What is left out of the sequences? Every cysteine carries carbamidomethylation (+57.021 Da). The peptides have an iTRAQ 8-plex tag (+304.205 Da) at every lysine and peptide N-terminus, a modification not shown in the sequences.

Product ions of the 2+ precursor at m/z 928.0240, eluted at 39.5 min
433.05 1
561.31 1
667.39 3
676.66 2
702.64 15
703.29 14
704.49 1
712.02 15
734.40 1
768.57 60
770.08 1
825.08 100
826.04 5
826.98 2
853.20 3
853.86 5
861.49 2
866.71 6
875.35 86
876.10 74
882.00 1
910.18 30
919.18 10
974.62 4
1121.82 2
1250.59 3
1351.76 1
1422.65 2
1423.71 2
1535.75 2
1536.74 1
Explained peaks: 861.49 b5+; 974.62 b6+; 1121.82 b7+; 1250.59 b8+; 1351.76 b9+; 1422.65 b10+; 919.18 prec-H2O++; 1423.71 b10+ M+1
Match: DLTNLLFETALLTS
Confidence: probable, 90%
Formula: C77[13C]7H139N18[15N]O27; Mass error: +2.2 ppm; Protein: ATP-dependent molecular chaperone HSC82 (HSC82, P15108); Precursor neutral mass: 1854.033 Da; Peptide ends: one end was not made by the enzyme; Residues whose order the peaks leave open: D1-L5, L11-S14

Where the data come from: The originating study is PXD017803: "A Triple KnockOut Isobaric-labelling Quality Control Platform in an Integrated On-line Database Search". The sample is from Saccharomyces cerevisiae. The proteins underwent trypsin digestion. Ions fragmented via CID. The fragment scans are low resolution (about ±0.5 m/z).